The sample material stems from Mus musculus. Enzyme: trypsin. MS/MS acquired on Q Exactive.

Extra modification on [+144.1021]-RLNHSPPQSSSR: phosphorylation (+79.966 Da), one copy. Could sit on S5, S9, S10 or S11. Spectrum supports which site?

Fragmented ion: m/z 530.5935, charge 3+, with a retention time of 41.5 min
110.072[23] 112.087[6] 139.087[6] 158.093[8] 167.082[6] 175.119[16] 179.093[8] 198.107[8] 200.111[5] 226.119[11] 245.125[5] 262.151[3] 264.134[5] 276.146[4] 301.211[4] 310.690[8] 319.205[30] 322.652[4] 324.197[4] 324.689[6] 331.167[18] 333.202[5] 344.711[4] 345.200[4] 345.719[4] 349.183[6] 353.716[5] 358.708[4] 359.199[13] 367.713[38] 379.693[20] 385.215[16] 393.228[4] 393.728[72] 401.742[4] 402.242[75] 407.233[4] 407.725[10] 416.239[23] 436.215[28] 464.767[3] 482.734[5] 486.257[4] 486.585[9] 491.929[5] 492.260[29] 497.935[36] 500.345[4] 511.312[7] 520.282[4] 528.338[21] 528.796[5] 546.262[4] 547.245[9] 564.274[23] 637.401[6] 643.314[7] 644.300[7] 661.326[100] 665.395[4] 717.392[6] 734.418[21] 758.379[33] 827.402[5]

Agreement with y4 at 436.215, y6 at 661.326 and y7 at 758.379 is found for S5 but not for S9. Looking at y4 at 436.215, y6 at 661.326 and y7 at 758.379, the match is with S5, not with S10. Agreement with y4 at 436.215, y6 at 661.326 and y7 at 758.379 is found for S5 but not for S11. It sits on S5: [+144.1021]-RLNHS[+79.9663]PPQSSSR.

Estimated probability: 99%
Matched peaks:
- Imm-H, 110.072
- Imm-R-NH3, 112.087
- y1-NH3, 158.093
- y1, 175.119
- internal PQ, 226.119
- y2-NH3, 245.125
- y2, 262.151
- b1, 301.211
- y6-NH3++, 322.652
- b4-H2O++, 324.197
- b4-NH3++, 324.689
- y6++, 331.167
- b4++, 333.202
- y3, 349.183
- b5-H3PO4++, 367.713
- y7++, 379.693
- b6-H3PO4++, 416.239
- y4, 436.215
- b7-H3PO4++, 464.767
- y9-H3PO4++, 482.734
- precursor-H3PO4+++, 497.935
- a3, 500.345
- b3-NH3, 511.312
- b3, 528.338
- b8-H3PO4++, 528.796
- y5-H2O, 546.262
- y5-NH3, 547.245
- y5, 564.274
- a4, 637.401
- y6-H2O, 643.314
- y6-NH3, 644.300
- y6, 661.326
- b4, 665.395
- b5-H3PO4, 734.418
- y7, 758.379
- y8-H3PO4, 827.402